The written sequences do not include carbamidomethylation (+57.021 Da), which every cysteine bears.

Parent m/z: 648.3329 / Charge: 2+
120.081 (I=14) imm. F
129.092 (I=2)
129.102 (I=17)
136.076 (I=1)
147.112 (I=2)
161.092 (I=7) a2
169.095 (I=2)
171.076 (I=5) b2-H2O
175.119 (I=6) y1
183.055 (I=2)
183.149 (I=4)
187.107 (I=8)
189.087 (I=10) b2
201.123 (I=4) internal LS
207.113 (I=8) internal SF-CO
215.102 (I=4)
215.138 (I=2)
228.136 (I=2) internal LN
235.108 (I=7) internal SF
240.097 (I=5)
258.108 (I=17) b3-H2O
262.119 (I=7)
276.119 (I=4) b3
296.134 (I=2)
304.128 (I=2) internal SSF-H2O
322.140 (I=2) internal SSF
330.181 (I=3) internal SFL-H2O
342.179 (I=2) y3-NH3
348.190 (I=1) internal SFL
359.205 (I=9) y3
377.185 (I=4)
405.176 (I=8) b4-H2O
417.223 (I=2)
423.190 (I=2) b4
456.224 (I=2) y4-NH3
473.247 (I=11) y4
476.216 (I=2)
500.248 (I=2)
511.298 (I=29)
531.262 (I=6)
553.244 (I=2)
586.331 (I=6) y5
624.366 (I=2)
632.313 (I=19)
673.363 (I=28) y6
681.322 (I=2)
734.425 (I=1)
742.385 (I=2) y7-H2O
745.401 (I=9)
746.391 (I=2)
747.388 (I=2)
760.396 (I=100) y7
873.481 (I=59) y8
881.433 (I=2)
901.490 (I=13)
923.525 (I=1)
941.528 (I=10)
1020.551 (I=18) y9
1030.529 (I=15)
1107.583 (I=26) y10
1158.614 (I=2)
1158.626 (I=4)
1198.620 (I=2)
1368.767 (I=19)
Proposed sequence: TSSFLSSLNPSR
Assignment confidence: very strong, 99%
Modified residues: none
Molecular formula: C55H90N16O20
Calculated monoisotopic mass: 1294.6517 Da
Error: -0.4 ppm
Cleavages seen: 9 of 11
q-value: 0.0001
Measured neutral mass: 1294.651 Da
Residues whose order the peaks leave open: T1-S2, P10-S11

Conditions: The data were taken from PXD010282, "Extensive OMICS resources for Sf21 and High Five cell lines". The study covers Spodoptera frugiperda and Trichoplusia ni. Experimental condition: strain: High Five; material: cells; extract: tryptic peptides, high pH reversed-phase prefractionated; method: MaxQuant Andromeda peak list, HCD FTMS. The enzyme used for digestion was trypsin. Where isotope peaks gave a fragment's charge, it was converted to its singly charged m/z.